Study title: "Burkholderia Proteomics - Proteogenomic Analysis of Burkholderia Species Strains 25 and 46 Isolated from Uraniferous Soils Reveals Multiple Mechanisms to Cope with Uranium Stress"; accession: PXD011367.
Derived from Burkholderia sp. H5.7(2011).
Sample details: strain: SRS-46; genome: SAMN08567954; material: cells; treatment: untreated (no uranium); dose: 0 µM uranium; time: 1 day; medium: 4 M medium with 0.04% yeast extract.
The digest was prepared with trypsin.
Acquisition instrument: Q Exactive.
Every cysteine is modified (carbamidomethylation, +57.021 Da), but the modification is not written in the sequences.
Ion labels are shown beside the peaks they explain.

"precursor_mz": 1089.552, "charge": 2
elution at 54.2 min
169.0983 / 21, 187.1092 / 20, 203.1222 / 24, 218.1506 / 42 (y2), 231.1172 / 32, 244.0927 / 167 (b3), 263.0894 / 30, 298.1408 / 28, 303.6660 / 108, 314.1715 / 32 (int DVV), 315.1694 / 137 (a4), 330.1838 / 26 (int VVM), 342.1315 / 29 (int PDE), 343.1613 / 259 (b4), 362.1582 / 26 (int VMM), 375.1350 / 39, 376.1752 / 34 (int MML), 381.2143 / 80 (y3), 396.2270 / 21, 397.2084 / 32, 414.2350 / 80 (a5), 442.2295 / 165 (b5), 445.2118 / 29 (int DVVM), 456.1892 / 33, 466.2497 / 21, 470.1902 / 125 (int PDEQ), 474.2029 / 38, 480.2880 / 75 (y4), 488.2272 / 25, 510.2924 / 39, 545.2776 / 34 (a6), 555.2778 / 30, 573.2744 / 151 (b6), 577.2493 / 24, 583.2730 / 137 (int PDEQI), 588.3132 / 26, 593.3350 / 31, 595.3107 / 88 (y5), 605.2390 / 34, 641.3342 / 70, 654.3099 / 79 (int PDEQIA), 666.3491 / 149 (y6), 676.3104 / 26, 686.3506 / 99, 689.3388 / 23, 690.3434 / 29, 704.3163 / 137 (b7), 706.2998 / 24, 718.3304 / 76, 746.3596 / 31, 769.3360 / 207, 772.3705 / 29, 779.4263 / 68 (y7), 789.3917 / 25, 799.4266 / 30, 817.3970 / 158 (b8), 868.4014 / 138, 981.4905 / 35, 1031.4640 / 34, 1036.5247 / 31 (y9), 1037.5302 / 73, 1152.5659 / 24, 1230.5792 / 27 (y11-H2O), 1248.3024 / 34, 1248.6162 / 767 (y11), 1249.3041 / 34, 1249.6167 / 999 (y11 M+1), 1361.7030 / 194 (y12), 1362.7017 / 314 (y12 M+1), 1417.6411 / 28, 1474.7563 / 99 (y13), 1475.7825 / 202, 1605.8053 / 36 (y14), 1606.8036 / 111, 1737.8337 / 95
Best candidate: GADVVMMLLPDEQIADVYAK
Probability correct: 99%
PTMs: none; Chemical formula: C96H156N22O31S2; Monoisotopic mass: 2177.0748 Da; Matched intensity: 69%; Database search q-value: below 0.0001; Measured neutral mass: 2177.089 Da